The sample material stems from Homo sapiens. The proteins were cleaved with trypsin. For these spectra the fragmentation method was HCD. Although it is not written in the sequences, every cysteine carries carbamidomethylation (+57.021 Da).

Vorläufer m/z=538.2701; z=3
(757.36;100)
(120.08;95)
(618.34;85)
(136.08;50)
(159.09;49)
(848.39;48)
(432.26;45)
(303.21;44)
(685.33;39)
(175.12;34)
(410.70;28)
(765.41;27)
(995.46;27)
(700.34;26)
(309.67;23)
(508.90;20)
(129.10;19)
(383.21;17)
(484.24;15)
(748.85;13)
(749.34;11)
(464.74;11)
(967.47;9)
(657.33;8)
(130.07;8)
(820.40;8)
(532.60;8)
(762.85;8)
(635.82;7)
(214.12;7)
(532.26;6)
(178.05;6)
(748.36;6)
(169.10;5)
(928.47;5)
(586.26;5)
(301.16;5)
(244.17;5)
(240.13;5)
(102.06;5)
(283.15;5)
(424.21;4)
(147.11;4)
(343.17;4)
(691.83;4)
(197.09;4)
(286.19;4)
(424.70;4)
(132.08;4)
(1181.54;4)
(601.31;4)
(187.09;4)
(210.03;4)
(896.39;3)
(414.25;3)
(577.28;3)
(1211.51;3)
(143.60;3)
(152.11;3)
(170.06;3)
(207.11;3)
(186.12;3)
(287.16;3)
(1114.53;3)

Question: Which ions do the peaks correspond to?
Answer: 102.06 [imm. E]; 120.08 [imm. F]; 136.08 [imm. Y]; 143.60 [y2-NH3²⁺]; 152.11 [y2²⁺]; 159.09 [imm. W]; 175.12 [y1]; 186.12 [a2]; 197.09 [b2-NH3]; 214.12 [b2]; 286.19 [y2-NH3]; 301.16 [y4-NH3²⁺]; 303.21 [y2]; 309.67 [y4²⁺]; 343.17 [b6²⁺]; 383.21 [y5²⁺]; 414.25 [y3-H2O]; 424.70 [b7²⁺]; 432.26 [y3]; 464.74 [y6²⁺]; 532.26 [prec-H2O³⁺]; 532.60 [prec-NH3³⁺]; 601.31 [y4-NH3]; 618.34 [y4]; 635.82 [y9²⁺]; 657.33 [a6]; 685.33 [b6]; 691.83 [y10-NH3²⁺]; 700.34 [y10²⁺]; 748.36 [y11-H2O²⁺]; 748.85 [y11-NH3²⁺]; 757.36 [y11²⁺]; 765.41 [y5]; 820.40 [a7]; 848.39 [b7]; 928.47 [y6]; 967.47 [a8]; 995.46 [b8]; 1114.53 [y8]; 1181.54 [b9]

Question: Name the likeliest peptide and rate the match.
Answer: VNERGEYFWEKR
Match confidence: 99%
Also possible: none

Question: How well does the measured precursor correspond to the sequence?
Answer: We calculate m/z 538.2671, so the error is +5.6 ppm.

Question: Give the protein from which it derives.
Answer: von Willebrand factor (VWF, P04275), residues 2678 to 2689.